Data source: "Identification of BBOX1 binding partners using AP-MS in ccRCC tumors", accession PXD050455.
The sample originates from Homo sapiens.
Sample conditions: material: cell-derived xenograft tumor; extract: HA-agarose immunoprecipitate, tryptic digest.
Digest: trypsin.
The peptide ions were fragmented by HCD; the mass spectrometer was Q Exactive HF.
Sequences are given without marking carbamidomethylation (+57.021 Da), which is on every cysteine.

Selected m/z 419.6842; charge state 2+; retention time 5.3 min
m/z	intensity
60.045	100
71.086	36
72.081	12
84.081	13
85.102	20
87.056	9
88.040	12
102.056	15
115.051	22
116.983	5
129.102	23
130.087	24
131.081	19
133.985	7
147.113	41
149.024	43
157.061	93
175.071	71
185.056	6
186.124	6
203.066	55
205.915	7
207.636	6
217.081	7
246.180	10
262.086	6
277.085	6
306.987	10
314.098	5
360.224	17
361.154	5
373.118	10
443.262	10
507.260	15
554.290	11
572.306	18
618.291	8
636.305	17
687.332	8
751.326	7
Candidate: SDEM[+15.9949]NVK
Confidence in the match: 99%
Other candidates: nothing close
PTMs: oxidation on M4
Molecular formula: C32H55N9O15S
Error: +0.0 ppm
Bond coverage: 6 of 6
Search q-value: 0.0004
From protein: Myosin light polypeptide 6 (MYL6, P60660)
Measured neutral mass: 837.354 Da
Order not shown by the fragments: none
Interpreted peaks: y1 147.113 | y2 246.180 | y3 360.224 | y4 507.260 | y5 636.305 | y6 751.326 | b2 203.066 | y1-18 129.102 | y1-17 130.087 | y4-64 443.262 | y5-64 572.306 | y5-18 618.291 | y6-64 687.332 | b2-18 185.056 | b3-18 314.098 | a1 60.045 | a2 175.071 | int M[+15.9949]N 262.086 | int EM[+15.9949] 277.085 | int M[+15.9949]NV 361.154 | imm. V 72.081 | imm. K-17 84.081 | imm. N 87.056 | imm. D 88.040 | imm. E 102.056